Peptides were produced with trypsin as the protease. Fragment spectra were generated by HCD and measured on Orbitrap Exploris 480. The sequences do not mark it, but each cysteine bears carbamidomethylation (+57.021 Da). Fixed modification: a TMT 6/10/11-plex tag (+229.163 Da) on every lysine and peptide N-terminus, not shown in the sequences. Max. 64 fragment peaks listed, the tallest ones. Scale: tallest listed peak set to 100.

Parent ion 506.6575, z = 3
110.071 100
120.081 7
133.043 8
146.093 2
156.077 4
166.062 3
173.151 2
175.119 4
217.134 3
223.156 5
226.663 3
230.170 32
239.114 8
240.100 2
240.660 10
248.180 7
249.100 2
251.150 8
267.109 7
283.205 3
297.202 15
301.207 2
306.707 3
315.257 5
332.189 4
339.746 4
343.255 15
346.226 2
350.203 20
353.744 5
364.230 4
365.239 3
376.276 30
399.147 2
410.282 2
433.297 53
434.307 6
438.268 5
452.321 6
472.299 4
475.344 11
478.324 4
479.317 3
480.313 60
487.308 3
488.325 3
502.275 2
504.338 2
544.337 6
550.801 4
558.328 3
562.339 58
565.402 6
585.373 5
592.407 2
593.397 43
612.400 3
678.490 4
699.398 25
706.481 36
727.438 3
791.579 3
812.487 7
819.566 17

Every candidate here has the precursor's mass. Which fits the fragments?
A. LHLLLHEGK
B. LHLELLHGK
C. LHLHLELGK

A: LHLLLHEGK.

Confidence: confident, 99%
Assignments:
imm H 110.071
b2 480.313
y3 562.339
y2 433.297
b3 593.397
b4 706.481
cleaved tag 230.170
y1 376.276
y4 699.398
y4^2+ 350.203
b5 819.566
b3^2+ 297.202
b1 343.255
b2^2+ 240.660
HL internal 251.150
HE-28 internal 239.114
y5 812.487
HE internal 267.109
a3 565.402
a2 452.321
HL-28 internal 223.156
b4^2+ 353.744
a1 315.257
a4 678.490
b5^2+ 410.282
HE-18 internal 249.100